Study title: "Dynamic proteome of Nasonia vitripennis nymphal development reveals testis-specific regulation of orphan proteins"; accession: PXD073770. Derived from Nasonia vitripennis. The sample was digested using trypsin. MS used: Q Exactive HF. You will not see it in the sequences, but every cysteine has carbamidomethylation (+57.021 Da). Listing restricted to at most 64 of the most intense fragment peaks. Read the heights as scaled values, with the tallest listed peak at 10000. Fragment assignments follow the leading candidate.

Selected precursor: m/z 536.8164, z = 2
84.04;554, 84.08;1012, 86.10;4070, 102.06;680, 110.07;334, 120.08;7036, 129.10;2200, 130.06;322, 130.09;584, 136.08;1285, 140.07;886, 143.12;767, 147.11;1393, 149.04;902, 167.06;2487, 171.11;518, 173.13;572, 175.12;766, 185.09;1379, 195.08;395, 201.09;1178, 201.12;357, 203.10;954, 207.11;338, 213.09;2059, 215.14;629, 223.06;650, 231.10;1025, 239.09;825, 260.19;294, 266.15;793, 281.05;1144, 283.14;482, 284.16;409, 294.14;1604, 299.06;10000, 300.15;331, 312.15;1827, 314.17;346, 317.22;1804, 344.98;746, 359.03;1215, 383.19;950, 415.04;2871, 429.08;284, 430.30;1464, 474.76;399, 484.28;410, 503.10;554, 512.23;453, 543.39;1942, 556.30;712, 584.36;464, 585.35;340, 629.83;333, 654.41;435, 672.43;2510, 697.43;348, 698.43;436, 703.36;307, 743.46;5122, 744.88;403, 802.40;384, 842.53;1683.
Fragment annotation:
147.11,y(1) +K
260.19,y(2) +L
317.22,y(3) +G
430.30,y(4) +L
543.39,y(5) +I
672.43,y(6) +E
743.46,y(7) +A
842.53,y(8) +V
231.10,b(2) +ET
129.10,y(1)-18
130.09,y(1)-17
654.41,y(6)-18
213.09,b(2)-18
312.15,b(3)-18
383.19,b(4)-18
512.23,b(5)-18
102.06,a(1)
203.10,a(2)
300.15,VAE internal
314.17,AEI internal
84.04,imm(E-18)
84.08,imm(K-17)
86.10,imm(L/I)
Possible peptides:
  ETVAEILGLK	99%
Chemical formula: C48H85N11O16 | Theoretical neutral mass: 1071.6176 Da | Share of listed intensity explained: 42% | Backbone bonds with an ion: 8 of 9 | Species: Nasonia vitripennis | Precursor neutral mass: 1071.618 Da